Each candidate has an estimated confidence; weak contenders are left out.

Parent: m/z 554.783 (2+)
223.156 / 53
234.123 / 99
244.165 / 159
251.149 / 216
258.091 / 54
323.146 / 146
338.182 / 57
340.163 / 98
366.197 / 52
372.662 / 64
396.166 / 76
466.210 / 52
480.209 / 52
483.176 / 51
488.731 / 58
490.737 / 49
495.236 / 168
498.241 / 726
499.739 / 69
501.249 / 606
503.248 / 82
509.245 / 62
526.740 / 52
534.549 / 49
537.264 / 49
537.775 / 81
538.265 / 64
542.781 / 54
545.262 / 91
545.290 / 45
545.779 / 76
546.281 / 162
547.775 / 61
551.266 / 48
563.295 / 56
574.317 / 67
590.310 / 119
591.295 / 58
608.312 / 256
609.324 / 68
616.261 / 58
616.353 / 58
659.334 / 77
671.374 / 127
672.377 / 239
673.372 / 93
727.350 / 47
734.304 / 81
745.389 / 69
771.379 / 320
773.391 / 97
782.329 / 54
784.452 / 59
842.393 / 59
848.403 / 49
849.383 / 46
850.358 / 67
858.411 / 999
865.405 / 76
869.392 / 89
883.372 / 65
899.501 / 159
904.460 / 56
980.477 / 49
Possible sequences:
1. LHSNGVPC(+57.02)PK - secure, 99%
Chemical formula: C47H77N15O14S | Theoretical neutral mass: 1107.5495 Da | Share of listed intensity explained: 47% | Backbone bonds with an ion: 6 of 9
What each peak is:
y2: 244.165
y4: 501.249
y7: 771.379
y8: 858.411
y9^2+: 498.241
b2: 251.149
b3: 338.182
b5: 509.245
b6: 608.312
a2: 223.156
precursor-18^2+: 545.779
int(PC(+57.02)): 258.091

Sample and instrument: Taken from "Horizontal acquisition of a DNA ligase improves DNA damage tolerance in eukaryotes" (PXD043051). Species: Adineta vaga. Sample conditions: material: whole animal soluble protein extract. Protease used: trypsin. Spectra were acquired on timsTOF Pro.